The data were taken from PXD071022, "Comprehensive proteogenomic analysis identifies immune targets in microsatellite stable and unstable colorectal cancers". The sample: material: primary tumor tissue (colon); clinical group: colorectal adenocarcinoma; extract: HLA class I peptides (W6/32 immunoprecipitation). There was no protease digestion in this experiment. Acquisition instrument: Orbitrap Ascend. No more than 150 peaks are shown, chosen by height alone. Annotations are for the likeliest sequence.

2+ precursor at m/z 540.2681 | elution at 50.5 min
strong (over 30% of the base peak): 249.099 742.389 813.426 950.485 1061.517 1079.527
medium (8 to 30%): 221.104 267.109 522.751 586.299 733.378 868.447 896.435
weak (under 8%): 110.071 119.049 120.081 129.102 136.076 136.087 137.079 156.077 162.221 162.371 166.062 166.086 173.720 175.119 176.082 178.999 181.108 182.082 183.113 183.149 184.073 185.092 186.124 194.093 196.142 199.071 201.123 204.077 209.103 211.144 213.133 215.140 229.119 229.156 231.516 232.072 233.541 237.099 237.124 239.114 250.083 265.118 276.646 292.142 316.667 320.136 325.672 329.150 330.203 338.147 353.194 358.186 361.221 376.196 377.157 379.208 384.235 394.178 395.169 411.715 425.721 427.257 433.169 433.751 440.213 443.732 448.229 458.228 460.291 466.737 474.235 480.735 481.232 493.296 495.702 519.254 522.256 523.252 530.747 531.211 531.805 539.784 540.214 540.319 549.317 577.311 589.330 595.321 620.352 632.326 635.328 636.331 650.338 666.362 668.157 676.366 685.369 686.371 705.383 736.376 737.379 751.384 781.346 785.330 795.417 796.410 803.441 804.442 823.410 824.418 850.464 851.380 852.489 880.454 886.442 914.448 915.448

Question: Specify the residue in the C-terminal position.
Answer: Phenylalanine [F].

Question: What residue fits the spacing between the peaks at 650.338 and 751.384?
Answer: A gap of 101.046 fits threonine (T), residue mass 101.048.

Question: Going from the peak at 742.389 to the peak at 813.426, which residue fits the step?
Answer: The distance between the peaks is 71.037, which fits the residue mass of alanine (A), 71.037.

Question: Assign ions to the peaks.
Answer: 166.086 y1, 329.150 y2, 586.299 y4, 685.369 y5, 742.389 y6, 813.426 y7, 950.485 y8, 267.109 b2, 338.147 b3, 395.169 b4, 650.338 b6, 325.672 b6 2+, 751.384 b7, 376.196 b7 2+, 914.448 b8, 795.417 y7-H2O, 466.737 y8-H2O 2+, 249.099 b2-H2O, 320.136 b3-H2O, 377.157 b4-H2O, 632.326 b6-H2O, 316.667 b6-H2O 2+, 733.378 b7-H2O, 896.435 b8-H2O, 239.114 a2, 1079.527 precursor, 181.108 internal HA-CO, 209.103 internal HA, 237.124 internal TY-CO, 265.118 internal TY, 384.235 internal AGVR, 110.071 H immonium, 120.081 F immonium, 136.076 Y immonium, 137.079 Y immonium 13C, 686.371 y5 13C, 915.448 b8 13C

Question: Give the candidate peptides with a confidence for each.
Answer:
1. EHAGVRTYF 99%